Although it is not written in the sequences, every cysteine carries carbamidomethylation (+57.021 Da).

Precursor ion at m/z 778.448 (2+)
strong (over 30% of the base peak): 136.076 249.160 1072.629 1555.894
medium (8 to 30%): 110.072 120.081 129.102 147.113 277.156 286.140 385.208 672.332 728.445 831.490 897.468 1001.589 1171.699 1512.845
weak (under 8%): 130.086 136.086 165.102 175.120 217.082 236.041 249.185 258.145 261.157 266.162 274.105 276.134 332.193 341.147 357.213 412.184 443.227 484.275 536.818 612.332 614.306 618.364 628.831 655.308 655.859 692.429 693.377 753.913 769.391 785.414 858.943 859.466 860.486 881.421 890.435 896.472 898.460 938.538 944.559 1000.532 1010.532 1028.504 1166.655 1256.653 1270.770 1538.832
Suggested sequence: GDIVVAGIGRPQFVK, probability 99%
Mods: none
Elemental formula: C71H118N20O19
Calculated mass: 1554.8882 Da
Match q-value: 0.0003
Source protein: C-1-tetrahydrofolate synthase, cytoplasmic (NEMVEDRAFT_v1g158170, A7RG51)
Residues: 210-224
Taxon: Nematostella vectensis
Residues the ladder does not order: G1-D2, G9-R10, P11-F13
Interpreted peaks:
120.081  Imm-F
129.102  y1-H2O
130.086  y1-NH3
147.113  y1
258.145  a3
286.140  b3
357.213  a4
385.208  b4
484.275  b5
536.818  y10++
612.332  b7
618.364  y5
655.859  b13++
692.429  y13++
831.490  y7
938.538  b10
944.559  y8
1001.589  y9
1072.629  y10
1171.699  y11
1270.770  y12
1555.894  precursor

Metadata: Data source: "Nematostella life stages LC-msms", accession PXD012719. The origin of the sample is Nematostella vectensis. Cleaved with trypsin. Tandem mass spectra were obtained on Q Exactive. These are deconvoluted peaks, so an ion of higher charge, the precursor included, can appear at its 1+ m/z.